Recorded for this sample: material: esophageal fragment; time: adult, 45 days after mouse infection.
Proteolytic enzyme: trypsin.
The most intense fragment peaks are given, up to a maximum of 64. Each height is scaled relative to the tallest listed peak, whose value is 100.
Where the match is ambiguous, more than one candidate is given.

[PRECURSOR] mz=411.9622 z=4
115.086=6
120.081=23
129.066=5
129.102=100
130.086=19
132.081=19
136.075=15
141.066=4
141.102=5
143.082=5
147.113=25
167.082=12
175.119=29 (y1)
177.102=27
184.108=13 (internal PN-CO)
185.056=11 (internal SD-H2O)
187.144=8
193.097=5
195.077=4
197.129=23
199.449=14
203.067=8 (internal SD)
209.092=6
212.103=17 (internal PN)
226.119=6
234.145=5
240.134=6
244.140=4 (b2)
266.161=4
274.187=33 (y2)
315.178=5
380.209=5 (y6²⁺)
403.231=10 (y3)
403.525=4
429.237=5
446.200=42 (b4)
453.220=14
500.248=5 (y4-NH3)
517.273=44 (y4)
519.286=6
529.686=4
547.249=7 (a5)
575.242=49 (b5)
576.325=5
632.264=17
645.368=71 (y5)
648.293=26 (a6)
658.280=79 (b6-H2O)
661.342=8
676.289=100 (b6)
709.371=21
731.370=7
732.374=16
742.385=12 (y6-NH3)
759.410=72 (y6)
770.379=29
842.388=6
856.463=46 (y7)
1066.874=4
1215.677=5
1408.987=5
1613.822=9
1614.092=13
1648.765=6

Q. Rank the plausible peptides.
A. SRSDETIPNKNEVR
How sure: 99%

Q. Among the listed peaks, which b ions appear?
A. b2, b4, b5 and b6.

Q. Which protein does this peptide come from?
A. Venom allergen-like (VAL) 13 protein (G4V6N0), residues 204 to 217; number of other genes with the same peptide: 1.

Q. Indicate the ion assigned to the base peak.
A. Peak m/z 676.289 -> b6: the first 6 residues (SRSDET), charge 1+.